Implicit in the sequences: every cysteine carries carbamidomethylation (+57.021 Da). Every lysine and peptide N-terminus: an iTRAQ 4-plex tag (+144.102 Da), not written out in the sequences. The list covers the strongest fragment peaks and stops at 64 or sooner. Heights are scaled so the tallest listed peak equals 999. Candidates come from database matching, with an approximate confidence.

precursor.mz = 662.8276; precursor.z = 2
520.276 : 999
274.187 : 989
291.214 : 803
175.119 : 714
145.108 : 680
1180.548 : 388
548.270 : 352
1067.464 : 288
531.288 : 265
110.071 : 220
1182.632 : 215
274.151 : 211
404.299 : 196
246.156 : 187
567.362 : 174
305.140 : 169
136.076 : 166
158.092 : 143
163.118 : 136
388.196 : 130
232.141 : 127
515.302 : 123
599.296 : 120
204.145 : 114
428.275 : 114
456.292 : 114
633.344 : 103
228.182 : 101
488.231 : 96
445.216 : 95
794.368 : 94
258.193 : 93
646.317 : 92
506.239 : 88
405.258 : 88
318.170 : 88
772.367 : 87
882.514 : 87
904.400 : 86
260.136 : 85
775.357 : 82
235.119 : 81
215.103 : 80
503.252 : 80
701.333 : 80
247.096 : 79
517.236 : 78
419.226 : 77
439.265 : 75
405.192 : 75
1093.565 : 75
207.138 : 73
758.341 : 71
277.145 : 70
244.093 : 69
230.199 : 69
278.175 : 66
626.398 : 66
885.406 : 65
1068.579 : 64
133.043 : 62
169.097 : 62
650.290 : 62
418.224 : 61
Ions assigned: y1 +R at 175.119, y4 +QVE at 531.288, y5 +D at 646.317, y6 +E at 775.357, y7 +E at 904.400, y8 +Y at 1067.464, b1 +I at 258.193, b5 at 794.368, y1-NH3 at 158.092, a1 at 230.199, Y immonium at 136.076, cleaved tag at 145.108
Peptide: IYEEDQVER, probability 0.99
Modifications: only the fixed ones; Molecular formula: C54[13C]3H89N14[15N]O21; Calculated mass: 1323.6428 Da; Intensity explained: 25%; Cleavages seen: 6 of 8; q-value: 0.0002; Taxon: Mus musculus; Measured neutral mass: 1323.641 Da

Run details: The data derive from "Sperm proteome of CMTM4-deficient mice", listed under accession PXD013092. Species: Mus musculus. Experimental condition: material: sperm; itraq mix: Cmtm4 knockout and wild type. Proteins were proteolysed with trypsin. Mass spectrometer: Q Exactive.